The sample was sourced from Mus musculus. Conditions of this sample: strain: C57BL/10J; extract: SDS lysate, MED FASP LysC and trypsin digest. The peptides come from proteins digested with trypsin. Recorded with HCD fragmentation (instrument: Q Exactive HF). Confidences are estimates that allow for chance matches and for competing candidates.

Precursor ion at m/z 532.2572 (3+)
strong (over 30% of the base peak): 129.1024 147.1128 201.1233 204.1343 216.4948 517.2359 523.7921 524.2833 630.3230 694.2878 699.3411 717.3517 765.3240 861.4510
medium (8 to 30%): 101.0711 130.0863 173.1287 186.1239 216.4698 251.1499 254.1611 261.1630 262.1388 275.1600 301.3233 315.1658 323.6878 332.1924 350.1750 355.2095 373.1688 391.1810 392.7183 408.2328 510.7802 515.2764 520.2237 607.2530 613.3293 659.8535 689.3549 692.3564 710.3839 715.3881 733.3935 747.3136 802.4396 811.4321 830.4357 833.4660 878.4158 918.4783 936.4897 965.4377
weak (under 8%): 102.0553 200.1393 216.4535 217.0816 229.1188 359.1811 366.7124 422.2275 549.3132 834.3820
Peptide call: RASSDLSIASSEEDK
Posterior probability: 99%
PTMs: none
Formula: C63H107N19O29
Theoretical neutral mass: 1593.7482 Da
Mass error: +1.0 ppm
Intensity explained: 57%
Backbone bonds with an ion: 10 of 14
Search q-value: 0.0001
Protein: STE20-like serine/threonine-protein kinase (Slk, O54988)
Taxon: Mus musculus
Neutral mass: 1593.750 Da
Residues whose order the peaks leave open: R1-D5
Ion assignments: 699.3411 -> b7-H2O, 717.3517 -> b7, 765.3240 -> y7, 517.2359 -> b5, 694.2878 -> y6, 630.3230 -> b6, 129.1024 -> y1-H2O, 147.1128 -> y1, 201.1233 -> int(LS), 262.1388 -> y2, 607.2530 -> y5, 173.1287 -> int(LS-CO), 373.1688 -> y3-H2O, 350.1750 -> b7-H2O^2, 878.4158 -> y8, 130.0863 -> y1-NH3, 747.3136 -> y7-H2O, 391.1810 -> y3, 689.3549 -> a7, 830.4357 -> b8, 802.4396 -> a8, 965.4377 -> y9, 520.2237 -> y4, 359.1811 -> b7^2, 217.0816 -> int(SE), 229.1188 -> int(DL), 102.0553 -> imm(E)